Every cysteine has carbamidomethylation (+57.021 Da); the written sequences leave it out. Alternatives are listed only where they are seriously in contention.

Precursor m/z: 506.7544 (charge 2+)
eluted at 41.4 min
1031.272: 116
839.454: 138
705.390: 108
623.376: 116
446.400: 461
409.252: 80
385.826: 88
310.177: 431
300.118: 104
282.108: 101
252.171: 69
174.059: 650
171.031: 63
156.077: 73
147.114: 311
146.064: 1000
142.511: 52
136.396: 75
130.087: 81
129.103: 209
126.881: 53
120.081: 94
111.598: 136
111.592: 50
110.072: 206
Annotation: [(147.114, "y1"), (310.177, "y2"), (409.252, "y3"), (623.376, "y5"), (839.454, "y7"), (174.059, "b1"), (129.103, "y1-H2O"), (130.087, "y1-NH3"), (146.064, "a1")]
ID: [Acetyl]-MDTTLVYK (confidence 99%)
Mods: acetylation on the N-terminus
Chemical formula: C45H73N9O15S
Calculated monoisotopic mass: 1011.4947 Da
Mass error: -0.4 ppm
Matched intensity: 62%
Backbone bonds with an ion: 5 of 7
Taxon: Homo sapiens

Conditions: This one is from Homo sapiens. How were the ions fragmented? By HCD.